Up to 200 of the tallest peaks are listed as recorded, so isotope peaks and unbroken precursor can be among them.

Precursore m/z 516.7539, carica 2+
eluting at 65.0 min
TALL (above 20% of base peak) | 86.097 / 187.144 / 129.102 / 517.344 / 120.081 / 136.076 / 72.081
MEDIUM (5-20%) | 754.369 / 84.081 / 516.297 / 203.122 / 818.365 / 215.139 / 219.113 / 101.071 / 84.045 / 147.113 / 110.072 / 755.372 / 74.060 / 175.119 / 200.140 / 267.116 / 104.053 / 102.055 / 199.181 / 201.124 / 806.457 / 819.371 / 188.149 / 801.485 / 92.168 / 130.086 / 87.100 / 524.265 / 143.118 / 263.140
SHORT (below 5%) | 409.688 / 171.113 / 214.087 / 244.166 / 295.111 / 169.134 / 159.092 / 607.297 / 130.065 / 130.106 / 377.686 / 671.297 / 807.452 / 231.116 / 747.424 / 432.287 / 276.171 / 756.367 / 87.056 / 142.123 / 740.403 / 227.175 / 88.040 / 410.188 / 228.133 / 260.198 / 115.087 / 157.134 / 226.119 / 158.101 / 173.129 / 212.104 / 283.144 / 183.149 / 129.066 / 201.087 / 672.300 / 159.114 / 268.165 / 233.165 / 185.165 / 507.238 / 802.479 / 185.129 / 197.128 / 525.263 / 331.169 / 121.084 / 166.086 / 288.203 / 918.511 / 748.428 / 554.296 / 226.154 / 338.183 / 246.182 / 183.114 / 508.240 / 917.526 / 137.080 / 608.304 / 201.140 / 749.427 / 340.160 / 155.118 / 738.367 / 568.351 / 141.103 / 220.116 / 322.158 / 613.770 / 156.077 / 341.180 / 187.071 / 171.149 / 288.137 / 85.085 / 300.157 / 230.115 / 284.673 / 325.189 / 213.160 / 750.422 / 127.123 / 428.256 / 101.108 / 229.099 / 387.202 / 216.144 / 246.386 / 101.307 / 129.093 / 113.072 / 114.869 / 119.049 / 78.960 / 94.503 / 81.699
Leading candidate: TIFM[Oxidation]WYR
Est. probability: 99%
Next best: nothing close
Modifications: oxidation on M4; Elemental formula: C50H69N11O11S; Monoisotopic mass: 1031.4899 Da; Error: +3.3 ppm; Matched intensity: 47%; Observed mass: 1031.493 Da; Order not fixed by the main ion series: T1-I2
Labelled peaks: a1 (74.060), imm. L/I (86.097), imm. L/I 13C (87.100), imm. M (104.053), imm. F (120.081), imm. F 13C (121.084), imm. Y (136.076), imm. Y 13C (137.080), imm. W (159.092), y1 (175.119), a2 (187.144), a2 13C (188.149), b2-18 (197.128), b2 (215.139), b2 13C (216.144), FM[Oxidation]-28 internal (267.116), FM[Oxidation] internal (295.111), y2 (338.183), y5-64(2+) (377.686), y5(2+) (409.688), y5(2+) 13C (410.188), y3-17 (507.238), y3 (524.265), y4-64 (607.297), y4-64 13C (608.304), y4 (671.297), y4 13C (672.300), y5-64 (754.369), y5-64 13C (755.372), y5 (818.365), y5 13C (819.371)

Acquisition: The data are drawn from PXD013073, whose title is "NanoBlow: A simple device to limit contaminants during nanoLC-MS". The sample was prepared from Mus musculus. The protease here was trypsin. The mass spectrometer used was Q Exactive, with HCD as the fragmentation method.